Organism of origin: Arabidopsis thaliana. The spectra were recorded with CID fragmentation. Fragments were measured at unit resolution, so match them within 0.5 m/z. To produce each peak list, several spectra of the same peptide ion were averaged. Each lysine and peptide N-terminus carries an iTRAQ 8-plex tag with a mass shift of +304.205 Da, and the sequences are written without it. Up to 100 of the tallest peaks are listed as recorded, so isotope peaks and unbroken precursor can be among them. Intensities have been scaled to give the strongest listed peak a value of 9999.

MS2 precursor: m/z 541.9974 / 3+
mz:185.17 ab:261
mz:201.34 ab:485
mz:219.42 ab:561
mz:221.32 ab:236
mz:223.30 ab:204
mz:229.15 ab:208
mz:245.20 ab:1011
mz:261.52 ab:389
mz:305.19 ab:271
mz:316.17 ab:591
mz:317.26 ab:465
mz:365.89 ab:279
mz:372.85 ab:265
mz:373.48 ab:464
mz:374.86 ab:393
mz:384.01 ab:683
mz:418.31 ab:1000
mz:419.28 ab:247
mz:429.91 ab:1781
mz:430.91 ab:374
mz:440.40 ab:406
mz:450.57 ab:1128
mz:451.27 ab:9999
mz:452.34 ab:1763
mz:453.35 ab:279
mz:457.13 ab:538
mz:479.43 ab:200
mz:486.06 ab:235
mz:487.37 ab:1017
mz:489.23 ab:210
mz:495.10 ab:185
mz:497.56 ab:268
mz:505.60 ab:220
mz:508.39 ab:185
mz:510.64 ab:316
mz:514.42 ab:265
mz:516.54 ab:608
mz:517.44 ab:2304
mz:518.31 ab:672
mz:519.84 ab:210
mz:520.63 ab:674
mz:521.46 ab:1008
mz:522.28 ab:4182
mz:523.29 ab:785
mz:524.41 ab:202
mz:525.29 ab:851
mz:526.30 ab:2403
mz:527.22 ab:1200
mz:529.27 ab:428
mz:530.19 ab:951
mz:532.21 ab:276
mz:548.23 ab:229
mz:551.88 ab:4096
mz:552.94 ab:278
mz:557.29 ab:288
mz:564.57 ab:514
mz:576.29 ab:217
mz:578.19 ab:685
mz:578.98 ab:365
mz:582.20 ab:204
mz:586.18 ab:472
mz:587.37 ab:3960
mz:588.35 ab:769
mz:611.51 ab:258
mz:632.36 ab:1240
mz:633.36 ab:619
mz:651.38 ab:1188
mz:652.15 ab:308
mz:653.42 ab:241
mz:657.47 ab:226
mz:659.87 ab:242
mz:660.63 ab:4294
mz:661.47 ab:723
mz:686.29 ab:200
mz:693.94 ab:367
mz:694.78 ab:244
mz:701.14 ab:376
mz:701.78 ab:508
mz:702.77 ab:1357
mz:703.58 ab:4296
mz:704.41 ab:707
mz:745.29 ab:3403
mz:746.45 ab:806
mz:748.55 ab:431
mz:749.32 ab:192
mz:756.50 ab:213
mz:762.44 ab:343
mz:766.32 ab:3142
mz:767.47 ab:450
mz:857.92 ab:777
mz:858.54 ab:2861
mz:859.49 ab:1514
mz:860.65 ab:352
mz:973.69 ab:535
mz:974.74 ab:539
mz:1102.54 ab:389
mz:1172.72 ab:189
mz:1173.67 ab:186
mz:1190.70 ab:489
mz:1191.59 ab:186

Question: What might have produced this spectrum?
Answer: LVDLLDEAK
Certainty: very strong
Not ruled out: none found

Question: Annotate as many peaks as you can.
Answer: 418.31 b1, 419.28 b1 13C, 429.91 b5^2+, 440.40 y5^2+, 451.27 y1, 452.34 y1 13C, 487.37 b6^2+, 517.44 b2, 518.31 b2 13C, 522.28 y2, 523.29 y2 13C, 551.88 b7^2+, 587.37 b8^2+, 632.36 b3, 651.38 y3, 766.32 y4, 767.47 y4 13C, 858.54 b5, 859.49 b5 13C, 973.69 b6, 1102.54 b7, 1173.67 b8

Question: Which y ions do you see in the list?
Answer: y1, y2, y3, y4 and y5.

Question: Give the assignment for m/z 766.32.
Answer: At m/z 766.32: y4, corresponding to the last 4 residues (DEAK), charge 1+.

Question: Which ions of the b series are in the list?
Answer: b1, b2, b3, b5, b6, b7 and b8.

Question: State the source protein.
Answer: Arginine--tRNA ligase, chloroplastic/mitochondrial (EMB1027, O23247), residues 455 to 463.